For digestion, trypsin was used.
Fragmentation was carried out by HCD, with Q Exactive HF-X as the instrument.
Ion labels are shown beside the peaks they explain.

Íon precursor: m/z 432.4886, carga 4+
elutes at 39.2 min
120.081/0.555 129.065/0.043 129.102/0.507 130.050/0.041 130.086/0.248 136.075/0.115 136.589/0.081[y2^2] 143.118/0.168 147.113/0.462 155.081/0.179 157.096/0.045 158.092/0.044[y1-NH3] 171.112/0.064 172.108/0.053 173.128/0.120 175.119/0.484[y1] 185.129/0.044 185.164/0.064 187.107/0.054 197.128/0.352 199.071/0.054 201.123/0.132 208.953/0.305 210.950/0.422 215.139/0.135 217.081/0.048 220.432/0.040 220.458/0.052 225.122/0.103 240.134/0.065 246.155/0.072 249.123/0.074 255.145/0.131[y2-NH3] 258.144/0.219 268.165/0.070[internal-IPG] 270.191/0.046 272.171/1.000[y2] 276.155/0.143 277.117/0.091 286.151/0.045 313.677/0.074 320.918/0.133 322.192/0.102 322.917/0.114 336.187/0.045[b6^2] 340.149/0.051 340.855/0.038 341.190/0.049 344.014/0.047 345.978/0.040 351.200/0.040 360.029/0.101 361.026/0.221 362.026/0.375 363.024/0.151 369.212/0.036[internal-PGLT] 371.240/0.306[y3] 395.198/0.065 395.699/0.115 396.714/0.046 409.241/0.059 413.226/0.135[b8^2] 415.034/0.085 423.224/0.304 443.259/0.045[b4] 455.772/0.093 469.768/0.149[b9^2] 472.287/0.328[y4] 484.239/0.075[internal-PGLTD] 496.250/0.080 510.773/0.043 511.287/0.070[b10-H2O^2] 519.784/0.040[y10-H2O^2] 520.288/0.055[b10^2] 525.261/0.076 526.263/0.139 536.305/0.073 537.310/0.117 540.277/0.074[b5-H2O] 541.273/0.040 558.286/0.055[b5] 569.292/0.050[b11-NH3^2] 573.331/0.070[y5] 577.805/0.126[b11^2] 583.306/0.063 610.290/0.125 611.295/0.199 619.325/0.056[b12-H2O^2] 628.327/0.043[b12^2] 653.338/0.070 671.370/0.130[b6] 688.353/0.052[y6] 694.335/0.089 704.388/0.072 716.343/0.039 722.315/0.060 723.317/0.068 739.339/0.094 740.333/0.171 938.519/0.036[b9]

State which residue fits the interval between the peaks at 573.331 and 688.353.
The distance between the peaks is 115.022, which fits the residue mass of aspartate (D), 115.027.

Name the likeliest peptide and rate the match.
KGEKDIPGLTDTTVPR (confidence 0.98)

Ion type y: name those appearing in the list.
y1, y2, y3, y4, y5 and y6.